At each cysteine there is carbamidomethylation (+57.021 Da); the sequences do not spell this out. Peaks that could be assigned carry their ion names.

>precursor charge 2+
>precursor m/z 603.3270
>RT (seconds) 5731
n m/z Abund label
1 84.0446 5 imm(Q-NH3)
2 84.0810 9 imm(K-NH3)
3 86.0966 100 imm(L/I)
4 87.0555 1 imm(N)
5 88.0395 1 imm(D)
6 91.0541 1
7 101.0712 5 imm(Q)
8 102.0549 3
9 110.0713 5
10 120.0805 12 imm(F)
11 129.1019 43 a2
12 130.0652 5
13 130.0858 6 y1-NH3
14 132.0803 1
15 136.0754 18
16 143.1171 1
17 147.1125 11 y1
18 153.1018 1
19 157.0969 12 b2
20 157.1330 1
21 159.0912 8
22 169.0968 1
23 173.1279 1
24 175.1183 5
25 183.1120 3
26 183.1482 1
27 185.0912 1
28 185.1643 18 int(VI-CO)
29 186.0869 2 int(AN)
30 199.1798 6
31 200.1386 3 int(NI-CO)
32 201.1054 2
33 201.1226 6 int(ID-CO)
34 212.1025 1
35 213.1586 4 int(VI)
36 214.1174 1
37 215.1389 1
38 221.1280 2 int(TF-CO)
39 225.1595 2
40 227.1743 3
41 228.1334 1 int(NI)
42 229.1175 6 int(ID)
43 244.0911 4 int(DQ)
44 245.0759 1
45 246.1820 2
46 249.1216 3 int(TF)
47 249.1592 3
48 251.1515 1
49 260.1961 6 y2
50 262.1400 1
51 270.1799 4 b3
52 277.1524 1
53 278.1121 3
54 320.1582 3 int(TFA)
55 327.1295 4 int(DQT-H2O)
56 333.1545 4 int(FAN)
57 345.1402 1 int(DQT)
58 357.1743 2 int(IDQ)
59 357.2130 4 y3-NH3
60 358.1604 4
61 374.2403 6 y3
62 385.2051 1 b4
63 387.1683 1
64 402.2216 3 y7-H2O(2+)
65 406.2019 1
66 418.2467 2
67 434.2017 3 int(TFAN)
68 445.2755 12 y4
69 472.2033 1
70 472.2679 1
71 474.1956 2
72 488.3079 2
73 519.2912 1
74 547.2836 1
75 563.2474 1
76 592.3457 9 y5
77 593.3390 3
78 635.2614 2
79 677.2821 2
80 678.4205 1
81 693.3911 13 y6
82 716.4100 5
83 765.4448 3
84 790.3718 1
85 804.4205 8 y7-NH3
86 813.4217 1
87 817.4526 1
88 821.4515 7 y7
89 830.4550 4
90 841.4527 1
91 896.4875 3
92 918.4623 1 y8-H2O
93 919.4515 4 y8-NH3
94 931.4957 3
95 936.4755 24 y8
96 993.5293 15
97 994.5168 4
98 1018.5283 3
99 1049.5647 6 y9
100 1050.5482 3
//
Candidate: GVIDQTFANIK
Confidence: very high
Also possible: -
Mods: none; Monoisotopic mass: 1204.6452 Da; Precursor mass error: -4.8 ppm; Matched intensity: 70%; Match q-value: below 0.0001; Precursor neutral mass: 1204.639 Da; Stretches of unproven order: G1-V2

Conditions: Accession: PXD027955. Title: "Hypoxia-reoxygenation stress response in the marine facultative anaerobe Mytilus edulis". The sample under study is from Mytilus edulis. Recorded for this sample: material: digestive gland mitochondria; extract: phosphoprotein enrichment; treatment: normoxic control. Digestion protease: trypsin. MS used: Q Exactive.